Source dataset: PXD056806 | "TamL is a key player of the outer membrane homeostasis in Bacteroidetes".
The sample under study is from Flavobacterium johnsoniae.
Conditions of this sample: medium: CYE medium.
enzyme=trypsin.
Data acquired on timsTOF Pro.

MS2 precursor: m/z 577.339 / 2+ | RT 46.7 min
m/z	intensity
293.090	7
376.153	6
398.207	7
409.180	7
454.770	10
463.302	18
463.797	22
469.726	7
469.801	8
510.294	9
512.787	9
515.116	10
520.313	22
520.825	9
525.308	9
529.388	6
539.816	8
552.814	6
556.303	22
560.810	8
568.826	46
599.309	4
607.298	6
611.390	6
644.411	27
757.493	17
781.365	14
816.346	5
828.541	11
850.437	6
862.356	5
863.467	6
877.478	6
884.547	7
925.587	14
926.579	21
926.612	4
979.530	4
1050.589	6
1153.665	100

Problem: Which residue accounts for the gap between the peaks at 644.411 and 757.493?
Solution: A gap of 113.082 fits leucine or isoleucine (L/I), residue mass 113.084.

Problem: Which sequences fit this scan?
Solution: NNPALDILRK, 99%

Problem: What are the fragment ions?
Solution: y8^2 at 463.302, internal PALDI at 510.294, y9^2 at 520.313, y4 at 529.388, precursor-NH3^2 at 568.826, y5 at 644.411, y6 at 757.493, y7 at 828.541, y8 at 925.587, precursor at 1153.665

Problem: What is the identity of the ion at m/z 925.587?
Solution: At m/z 925.587: y8, corresponding to the last 8 residues (PALDILRK), charge 1+.